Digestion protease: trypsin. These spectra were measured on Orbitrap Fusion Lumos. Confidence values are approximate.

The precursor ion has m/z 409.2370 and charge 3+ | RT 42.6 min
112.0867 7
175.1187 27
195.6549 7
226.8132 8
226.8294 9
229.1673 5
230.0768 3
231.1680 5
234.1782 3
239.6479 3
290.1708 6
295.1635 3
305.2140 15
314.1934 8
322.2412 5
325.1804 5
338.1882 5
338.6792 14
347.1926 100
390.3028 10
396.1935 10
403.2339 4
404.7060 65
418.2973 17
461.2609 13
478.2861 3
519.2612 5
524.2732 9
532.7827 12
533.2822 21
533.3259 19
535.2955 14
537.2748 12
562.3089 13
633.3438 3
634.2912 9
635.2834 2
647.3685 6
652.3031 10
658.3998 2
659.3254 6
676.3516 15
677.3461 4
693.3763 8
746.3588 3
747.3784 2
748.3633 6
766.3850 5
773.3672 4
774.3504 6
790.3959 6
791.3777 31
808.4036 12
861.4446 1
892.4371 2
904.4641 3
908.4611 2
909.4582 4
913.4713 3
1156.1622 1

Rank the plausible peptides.
(tmtpro)-IN(deam)NTFRR (prob. 0.99)

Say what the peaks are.
347.1926 y5++, 404.7060 y6++, 791.3777 y6-NH3+, 175.1187 y1+, 533.3259 b2+, 418.2973 b1+, 676.3516 y5-NH3+, 305.2140 tag ion, 338.6792 y5-NH3++, 562.3089 y4-NH3+, 461.2609 y3-NH3+, 808.4036 y6+, 390.3028 a1+, 396.1935 y6-NH3++, 693.3763 y5+, 314.1934 y2-NH3+, 112.0867 imm R-NH3, 290.1708 y4++, 790.3959 y6-H2O+, 647.3685 b3+, 338.1882 y5-H2O++, 403.2339 precursor-H2O+++, 230.0768 int(N(deam)N), 239.6479 y3++, 478.2861 y3+

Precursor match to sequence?
Against the calculated m/z of 409.2373, the error is -0.6 ppm.

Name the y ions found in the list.
y1, y3, y4, y5 and y6.

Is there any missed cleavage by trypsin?
Number missed: 1, directly after R6.